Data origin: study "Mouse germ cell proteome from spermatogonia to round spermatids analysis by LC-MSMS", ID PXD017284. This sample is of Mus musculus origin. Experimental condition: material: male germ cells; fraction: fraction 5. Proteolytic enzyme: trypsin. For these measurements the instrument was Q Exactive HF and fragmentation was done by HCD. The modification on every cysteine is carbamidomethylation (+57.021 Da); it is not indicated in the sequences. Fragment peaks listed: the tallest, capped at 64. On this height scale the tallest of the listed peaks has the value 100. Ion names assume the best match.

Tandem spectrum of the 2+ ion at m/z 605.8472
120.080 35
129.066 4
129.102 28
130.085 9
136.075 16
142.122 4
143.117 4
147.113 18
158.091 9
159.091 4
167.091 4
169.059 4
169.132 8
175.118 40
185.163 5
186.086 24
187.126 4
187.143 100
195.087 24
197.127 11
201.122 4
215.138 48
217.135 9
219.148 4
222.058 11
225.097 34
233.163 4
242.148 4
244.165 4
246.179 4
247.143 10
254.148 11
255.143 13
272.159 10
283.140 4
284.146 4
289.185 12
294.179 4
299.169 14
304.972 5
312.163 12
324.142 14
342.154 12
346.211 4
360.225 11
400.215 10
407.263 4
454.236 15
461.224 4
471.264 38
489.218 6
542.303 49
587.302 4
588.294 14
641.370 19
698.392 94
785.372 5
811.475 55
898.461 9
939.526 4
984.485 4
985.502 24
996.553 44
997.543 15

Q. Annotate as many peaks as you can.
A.
158.091 → y1-NH3
175.118 → y1
186.086 → internal GQ
187.143 → a2
197.127 → b2-H2O
215.138 → b2
242.148 → internal QL
244.165 → a3
254.148 → b3-H2O
272.159 → b3
299.169 → internal LGQ
400.215 → b4
454.236 → y4-NH3
471.264 → y4
542.303 → y5
641.370 → y6
698.392 → y7
811.475 → y8
939.526 → y9
996.553 → y10

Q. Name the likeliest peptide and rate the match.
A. TLGQLGVAPAQR 0.99

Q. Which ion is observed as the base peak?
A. m/z 187.143 is identified as a2, representing the first 2 residues (TL), charge 1+, minus CO.

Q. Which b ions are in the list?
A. b2, b3 and b4.